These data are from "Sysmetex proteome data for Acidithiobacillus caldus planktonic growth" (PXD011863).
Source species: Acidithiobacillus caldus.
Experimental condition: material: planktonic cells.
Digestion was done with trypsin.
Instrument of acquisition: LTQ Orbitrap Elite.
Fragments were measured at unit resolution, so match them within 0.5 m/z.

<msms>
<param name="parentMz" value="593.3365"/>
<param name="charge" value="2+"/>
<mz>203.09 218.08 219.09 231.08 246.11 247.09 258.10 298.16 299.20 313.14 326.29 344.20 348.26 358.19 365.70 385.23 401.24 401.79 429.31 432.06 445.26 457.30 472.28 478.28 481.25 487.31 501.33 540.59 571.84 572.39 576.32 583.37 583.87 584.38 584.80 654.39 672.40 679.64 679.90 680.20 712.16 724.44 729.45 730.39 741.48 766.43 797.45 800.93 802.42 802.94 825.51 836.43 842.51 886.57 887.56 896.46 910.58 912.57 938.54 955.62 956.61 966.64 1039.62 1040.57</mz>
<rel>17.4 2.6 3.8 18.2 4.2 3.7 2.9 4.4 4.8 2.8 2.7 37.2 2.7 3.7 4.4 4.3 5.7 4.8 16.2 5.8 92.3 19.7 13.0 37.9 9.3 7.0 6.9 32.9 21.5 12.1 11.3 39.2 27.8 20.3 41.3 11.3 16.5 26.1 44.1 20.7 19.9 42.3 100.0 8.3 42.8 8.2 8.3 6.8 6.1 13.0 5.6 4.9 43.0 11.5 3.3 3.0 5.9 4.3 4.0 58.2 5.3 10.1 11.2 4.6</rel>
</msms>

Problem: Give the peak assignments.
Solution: 348.26 [y3], 445.26 [y4], 672.40 [y6], 729.45 [y7], 842.51 [y8], 955.62 [y9], 478.28 [y9++], 231.08 [b2], 344.20 [b3], 457.30 [b4], 741.48 [b7], 1039.62 [b10], 654.39 [y6-H2O], 825.51 [y8-NH3], 938.54 [y9-NH3], 326.29 [b3-H2O], 724.44 [b7-NH3], 203.09 [a2], 429.31 [a4], 584.80 [prec-H2O++], 730.39 [y7 M+1], 956.61 [y9 M+1], 1040.57 [b10 M+1]

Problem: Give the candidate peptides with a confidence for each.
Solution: MVLLGNLPSNK
Confidence in the match: 0.99

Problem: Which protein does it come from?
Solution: Zinc-ribbon domain-containing protein (BAE27_11515, A0A1E7YKW0), residues 58 to 68 (shared; other genes: 1).